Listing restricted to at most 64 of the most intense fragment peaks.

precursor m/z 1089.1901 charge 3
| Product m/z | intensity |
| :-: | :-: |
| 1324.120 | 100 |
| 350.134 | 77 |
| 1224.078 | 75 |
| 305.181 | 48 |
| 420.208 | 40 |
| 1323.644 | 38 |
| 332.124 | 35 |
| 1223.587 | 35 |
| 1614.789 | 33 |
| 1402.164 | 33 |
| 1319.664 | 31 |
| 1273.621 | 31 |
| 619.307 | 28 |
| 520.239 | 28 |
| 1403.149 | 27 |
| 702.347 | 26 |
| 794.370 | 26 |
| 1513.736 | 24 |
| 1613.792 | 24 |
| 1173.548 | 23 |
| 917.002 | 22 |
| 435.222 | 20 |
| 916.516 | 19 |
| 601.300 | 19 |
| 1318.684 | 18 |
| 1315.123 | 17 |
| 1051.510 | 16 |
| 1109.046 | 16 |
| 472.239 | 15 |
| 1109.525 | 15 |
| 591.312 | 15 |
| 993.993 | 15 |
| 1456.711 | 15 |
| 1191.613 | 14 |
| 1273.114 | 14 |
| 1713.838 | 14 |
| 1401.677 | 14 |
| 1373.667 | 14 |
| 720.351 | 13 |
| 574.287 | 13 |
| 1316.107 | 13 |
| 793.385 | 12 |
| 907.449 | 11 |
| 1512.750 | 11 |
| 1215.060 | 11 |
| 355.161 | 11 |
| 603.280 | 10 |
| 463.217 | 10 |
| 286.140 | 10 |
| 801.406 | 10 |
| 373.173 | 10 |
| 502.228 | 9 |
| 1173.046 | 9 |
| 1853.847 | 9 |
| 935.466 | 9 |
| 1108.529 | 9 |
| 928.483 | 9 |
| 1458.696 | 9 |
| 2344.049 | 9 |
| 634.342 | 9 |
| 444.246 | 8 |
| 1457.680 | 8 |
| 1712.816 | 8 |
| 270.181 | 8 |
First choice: FSDLGVTVTEDDTTAVTGHGAGNLIC(cam)TLN(deam)GTK, 99%
Theoretical neutral mass: 3264.5456 Da | Error: +0.9 ppm | Cleavages seen: 21 of 31 | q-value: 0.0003 | Source protein: Deacylase (BATR1942_10265, A0ABM5LYL4) | Precursor neutral mass: 3264.548 Da
Annotated peaks:
305.181	y3
420.208	y4
634.342	y6
794.370	y7
907.449	y8
1191.613	y11
1319.664	y13
1456.711	y14
1513.736	y15
1614.789	y16
1713.838	y17
993.993	y20 2+
1051.510	y21 2+
1109.046	y22 2+
1173.548	y23 2+
1224.078	y24 2+
1273.621	y25 2+
1324.120	y26 2+
1373.667	y27 2+
1402.164	y28 2+
1458.696	y29 2+
350.134	b3
463.217	b4
520.239	b5
619.307	b6
720.351	b7
1215.060	y24-H2O 2+
1315.123	y26-H2O 2+
332.124	b3-H2O
502.228	b5-H2O
601.300	b6-H2O
702.347	b7-H2O
801.406	b8-H2O
435.222	a4
591.312	a6
270.181	LGV internal
286.140	DLG internal
373.173	SDLG internal

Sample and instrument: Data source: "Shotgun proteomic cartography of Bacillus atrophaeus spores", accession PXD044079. This one is from Bacillus atrophaeus ATCC 9372. Shotgun proteomics was used to catalogue the proteome of Bacillus atrophaeus spores, a biological indicator used to test decontamination procedures. Four spore protein samples were analysed. Recorded for this sample: strain: ATCC 9372; material: spores; extract: SDS-PAGE single band, trypsin digest. The digest was prepared with trypsin. Instrument of acquisition: Q Exactive HF.